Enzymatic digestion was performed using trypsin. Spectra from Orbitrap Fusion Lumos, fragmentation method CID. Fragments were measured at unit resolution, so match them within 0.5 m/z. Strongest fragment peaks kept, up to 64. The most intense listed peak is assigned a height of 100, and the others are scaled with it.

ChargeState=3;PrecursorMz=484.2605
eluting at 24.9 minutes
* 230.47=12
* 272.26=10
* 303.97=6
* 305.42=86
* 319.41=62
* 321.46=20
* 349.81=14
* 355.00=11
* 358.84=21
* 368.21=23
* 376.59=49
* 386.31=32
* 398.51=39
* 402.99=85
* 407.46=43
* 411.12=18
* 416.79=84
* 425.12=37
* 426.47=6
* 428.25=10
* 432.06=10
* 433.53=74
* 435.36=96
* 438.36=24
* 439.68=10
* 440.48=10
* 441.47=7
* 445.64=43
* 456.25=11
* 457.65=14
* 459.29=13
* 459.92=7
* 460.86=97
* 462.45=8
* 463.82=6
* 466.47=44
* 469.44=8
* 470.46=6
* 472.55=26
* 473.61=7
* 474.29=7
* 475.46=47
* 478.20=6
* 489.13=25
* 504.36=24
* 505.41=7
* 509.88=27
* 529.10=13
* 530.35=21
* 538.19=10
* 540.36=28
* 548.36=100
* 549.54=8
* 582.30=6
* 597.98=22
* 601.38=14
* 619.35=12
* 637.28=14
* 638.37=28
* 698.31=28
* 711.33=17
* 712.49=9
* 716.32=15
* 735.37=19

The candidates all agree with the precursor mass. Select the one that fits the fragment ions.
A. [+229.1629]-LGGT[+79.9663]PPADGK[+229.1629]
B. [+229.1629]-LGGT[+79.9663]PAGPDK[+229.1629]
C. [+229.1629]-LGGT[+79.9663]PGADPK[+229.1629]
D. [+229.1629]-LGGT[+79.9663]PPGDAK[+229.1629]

A, namely [+229.1629]-LGGT[+79.9663]PPADGK[+229.1629].

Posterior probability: 99%
Fragment assignments:
* 376.59 = y1+
* 433.53 = y2+
* 548.36 = y3+
* 619.35 = y4+
* 358.84 = y5++
* 407.46 = y6++
* 638.37 = b4+
* 735.37 = b5+
* 416.79 = b6++
* 509.88 = b8++
* 540.36 = b4-H3PO4+
* 319.41 = b5-H3PO4++
* 460.86 = b8-H3PO4++
* 368.21 = b5++ or b6-H3PO4++
* 549.54 = y3+ isotope